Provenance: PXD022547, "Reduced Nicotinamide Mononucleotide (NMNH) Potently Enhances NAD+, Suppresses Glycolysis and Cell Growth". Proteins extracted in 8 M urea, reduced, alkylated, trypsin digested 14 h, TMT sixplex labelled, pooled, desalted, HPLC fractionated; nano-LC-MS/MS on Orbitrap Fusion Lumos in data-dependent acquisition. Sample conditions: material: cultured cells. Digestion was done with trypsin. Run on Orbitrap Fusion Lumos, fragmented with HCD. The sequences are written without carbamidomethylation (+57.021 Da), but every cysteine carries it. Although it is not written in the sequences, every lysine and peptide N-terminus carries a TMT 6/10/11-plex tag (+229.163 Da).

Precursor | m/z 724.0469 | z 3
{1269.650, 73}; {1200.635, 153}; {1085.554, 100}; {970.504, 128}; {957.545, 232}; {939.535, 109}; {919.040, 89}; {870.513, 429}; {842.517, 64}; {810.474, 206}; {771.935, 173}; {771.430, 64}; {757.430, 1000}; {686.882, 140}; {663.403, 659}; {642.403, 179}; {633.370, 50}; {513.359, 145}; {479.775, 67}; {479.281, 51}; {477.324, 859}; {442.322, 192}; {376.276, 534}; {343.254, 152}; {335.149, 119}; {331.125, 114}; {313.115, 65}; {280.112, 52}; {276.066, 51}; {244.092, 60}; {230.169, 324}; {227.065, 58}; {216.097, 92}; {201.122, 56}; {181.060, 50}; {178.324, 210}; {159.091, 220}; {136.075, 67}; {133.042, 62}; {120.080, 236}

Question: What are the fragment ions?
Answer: 376.276 [y1 +K], 477.324 [y2 +T], 663.403 [y3 +W], 810.474 [y4 +F], 970.504 [y5 +C], 343.254 [b1 +L], 442.322 [b2 +V], 513.359 [b3 +A], 642.403 [b4 +E], 757.430 [b5 +D], 870.513 [b6 +L], 957.545 [b7 +S], 1200.635 [b9 +QD], 939.535 [b7-H2O], 842.517 [a6], 201.122 [internal LS], 216.097 [internal SQ], 244.092 [internal QD], 276.066 [internal DC], 313.115 [internal SQD-H2O], 331.125 [internal SQD], 120.080 [Imm-F], 133.042 [Imm-C(cam)], 159.091 [Imm-W], 230.169 [whole tag]

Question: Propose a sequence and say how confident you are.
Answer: LVAEDLSQDCFWTK, 0.99

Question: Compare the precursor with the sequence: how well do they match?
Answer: A theoretical m/z of 724.0467 puts the error at +0.3 ppm.

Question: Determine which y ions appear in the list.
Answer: y1, y2, y3, y4 and y5.